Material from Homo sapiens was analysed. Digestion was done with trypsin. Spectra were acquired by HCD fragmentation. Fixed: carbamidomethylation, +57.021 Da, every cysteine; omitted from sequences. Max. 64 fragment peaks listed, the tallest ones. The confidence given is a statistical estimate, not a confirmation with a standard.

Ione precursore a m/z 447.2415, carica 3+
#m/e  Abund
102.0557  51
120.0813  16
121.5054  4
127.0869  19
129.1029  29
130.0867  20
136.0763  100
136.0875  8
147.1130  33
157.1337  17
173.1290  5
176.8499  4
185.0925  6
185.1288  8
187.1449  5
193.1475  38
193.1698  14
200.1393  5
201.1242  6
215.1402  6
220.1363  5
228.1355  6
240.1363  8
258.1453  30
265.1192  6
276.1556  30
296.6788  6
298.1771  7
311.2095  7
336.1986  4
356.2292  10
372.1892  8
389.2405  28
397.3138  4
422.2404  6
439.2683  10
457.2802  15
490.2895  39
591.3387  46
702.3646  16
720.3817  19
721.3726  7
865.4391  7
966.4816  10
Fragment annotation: 136.0763 [Y immonium] | 102.0557 [E immonium] | 591.3387 [y5] | 490.2895 [y4] | 147.1130 [y1] | 276.1556 [y2] | 258.1453 [y2-18] | 129.1029 [a1] | 389.2405 [y3] | 130.0867 [y1-17] | 720.3817 [y6] | 702.3646 [y6-18] | 457.2802 [b4] | 356.2292 [b3] | 439.2683 [b4-18] | 966.4816 [y8-18] | 865.4391 [y7-18] | 228.1355 [b2] | 215.1402 [int(TL)] | 265.1192 [int(TY)] | 187.1449 [int(TL-28)] | 220.1363 [b4-18^2+] | 200.1393 [a2]
Call: [Carbamyl]-LAKTYETTLEK
Assignment confidence: 0.99
Not ruled out: nothing close
Calculated monoisotopic mass: 1338.7031 Da
Protein match: Albumin (ALB, P02768)
Residues: 373-383
Order not shown by the fragments: L1-A2